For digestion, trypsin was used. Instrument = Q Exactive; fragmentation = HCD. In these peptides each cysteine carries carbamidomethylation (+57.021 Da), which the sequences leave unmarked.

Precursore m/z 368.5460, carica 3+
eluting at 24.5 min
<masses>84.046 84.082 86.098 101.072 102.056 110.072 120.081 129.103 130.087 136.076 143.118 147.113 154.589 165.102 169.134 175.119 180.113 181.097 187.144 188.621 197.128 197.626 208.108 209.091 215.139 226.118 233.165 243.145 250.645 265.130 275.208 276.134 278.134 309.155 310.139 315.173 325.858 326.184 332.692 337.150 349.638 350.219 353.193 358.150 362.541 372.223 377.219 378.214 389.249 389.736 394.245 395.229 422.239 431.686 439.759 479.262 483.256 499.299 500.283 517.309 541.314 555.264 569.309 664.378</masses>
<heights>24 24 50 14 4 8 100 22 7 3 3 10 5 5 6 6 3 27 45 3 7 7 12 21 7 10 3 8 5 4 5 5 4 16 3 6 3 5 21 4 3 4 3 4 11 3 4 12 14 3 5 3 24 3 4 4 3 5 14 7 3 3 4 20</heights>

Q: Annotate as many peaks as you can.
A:
84.046 imm(Q-NH3)
84.082 imm(K-NH3)
86.098 imm(L/I)
101.072 a1
120.081 imm(F)
129.103 y1-H2O
130.087 y1-NH3
147.113 y1
187.144 internal-TI-CO
197.128 internal-TI-H2O
208.108 b2-H2O
209.091 b2-NH3
215.139 internal-TI
226.118 b2
243.145 internal-NK
250.645 y4-NH3^2
275.208 y2
276.134 internal-FQ
309.155 b3-H2O
310.139 b3-NH3
325.858 y8^3
332.692 y5^2
362.541 precursor-H2O^3
372.223 y3-NH3
389.249 y3
422.239 b4-H2O
439.759 y7^2
479.262 b8^2
499.299 y4-H2O
500.283 y4-NH3
517.309 y4
569.309 b5-H2O
664.378 y5

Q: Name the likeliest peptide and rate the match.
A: QPTIFQNKK (99%)